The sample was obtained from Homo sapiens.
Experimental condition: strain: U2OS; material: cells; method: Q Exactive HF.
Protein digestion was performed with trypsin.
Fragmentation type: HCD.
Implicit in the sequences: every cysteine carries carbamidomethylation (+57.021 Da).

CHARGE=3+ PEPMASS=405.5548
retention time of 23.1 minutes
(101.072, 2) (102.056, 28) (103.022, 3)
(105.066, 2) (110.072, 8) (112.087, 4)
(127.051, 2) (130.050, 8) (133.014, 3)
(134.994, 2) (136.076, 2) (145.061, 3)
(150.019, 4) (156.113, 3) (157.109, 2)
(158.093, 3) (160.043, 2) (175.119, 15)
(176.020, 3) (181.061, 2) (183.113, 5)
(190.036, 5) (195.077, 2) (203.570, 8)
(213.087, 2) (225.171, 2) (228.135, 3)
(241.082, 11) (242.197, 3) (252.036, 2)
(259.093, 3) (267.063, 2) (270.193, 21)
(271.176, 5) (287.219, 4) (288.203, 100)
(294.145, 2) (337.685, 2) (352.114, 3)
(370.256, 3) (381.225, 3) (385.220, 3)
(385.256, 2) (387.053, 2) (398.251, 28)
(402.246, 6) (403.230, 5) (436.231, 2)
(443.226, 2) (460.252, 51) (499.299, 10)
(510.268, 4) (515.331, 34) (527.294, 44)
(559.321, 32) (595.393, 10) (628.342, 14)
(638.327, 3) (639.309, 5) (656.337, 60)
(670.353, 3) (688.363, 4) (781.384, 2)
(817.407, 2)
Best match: RLQEEVGDLR
Posterior probability: 99%
Alternatives: none
Mods: none; Calculated mass: 1213.6415 Da; Matched intensity: 77%; Protein match: Uncharacterized protein C14orf93 (C14orf93, Q9H972); Position in protein: 92-101; Organism: Homo sapiens
Interpreted peaks:
101.072: Q immonium
102.056: E immonium
112.087: R-NH3 immonium
157.109: y1-H2O
158.093: y1-NH3
175.119: y1
241.082: internal EE-H2O
242.197: a2
259.093: internal EE
270.193: b2
271.176: y2-NH3
288.203: y2
370.256: a3
381.225: b3-NH3
385.220: y3-H2O
398.251: b3
403.230: y3
443.226: y4-NH3
460.252: y4
499.299: a4
510.268: b4-NH3
527.294: b4
559.321: y5
628.342: a5
638.327: b5-H2O
639.309: b5-NH3
656.337: b5
670.353: y6-H2O
688.363: y6
817.407: y7